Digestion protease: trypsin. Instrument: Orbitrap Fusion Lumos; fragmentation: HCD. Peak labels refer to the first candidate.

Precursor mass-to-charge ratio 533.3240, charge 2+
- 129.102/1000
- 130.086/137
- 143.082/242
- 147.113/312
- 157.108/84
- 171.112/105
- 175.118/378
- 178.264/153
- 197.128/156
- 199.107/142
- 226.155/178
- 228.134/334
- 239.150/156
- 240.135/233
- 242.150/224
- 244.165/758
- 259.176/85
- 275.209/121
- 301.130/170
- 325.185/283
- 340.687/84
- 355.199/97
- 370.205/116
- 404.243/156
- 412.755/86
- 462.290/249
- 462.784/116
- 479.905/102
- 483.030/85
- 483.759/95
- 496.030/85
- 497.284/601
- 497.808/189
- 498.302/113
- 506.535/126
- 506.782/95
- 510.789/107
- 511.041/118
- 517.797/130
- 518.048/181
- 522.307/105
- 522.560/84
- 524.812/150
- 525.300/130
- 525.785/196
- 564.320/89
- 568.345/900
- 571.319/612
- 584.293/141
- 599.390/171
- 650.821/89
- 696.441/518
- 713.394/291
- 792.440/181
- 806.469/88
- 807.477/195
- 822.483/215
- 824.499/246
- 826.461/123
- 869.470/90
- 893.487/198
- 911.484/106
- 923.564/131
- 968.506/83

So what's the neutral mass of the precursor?
By the relation M = (m/z − 1.00728) × 2, M is 1064.633 Da.

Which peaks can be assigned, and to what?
{"y1": 147.113, "y2": 244.165, "y5": 568.345, "y6": 696.441, "y7": 824.499, "y7++": 412.755, "y8": 923.564, "y8++": 462.290, "y9++": 497.808, "b2": 143.082, "b3": 242.150, "b4": 370.205, "b5": 498.302, "b8": 822.483, "y1-H2O": 129.102, "y1-NH3": 130.086, "y2-H2O": 226.155, "y3-NH3": 355.199, "y7-NH3": 807.477, "y7-NH3++": 404.243, "precursor-NH3++": 524.812, "PVQ internal": 325.185}

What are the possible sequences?
AAVQKPVQPK (0.99)

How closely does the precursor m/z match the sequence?
-0.7 ppm, based on a calculated m/z of 533.3244.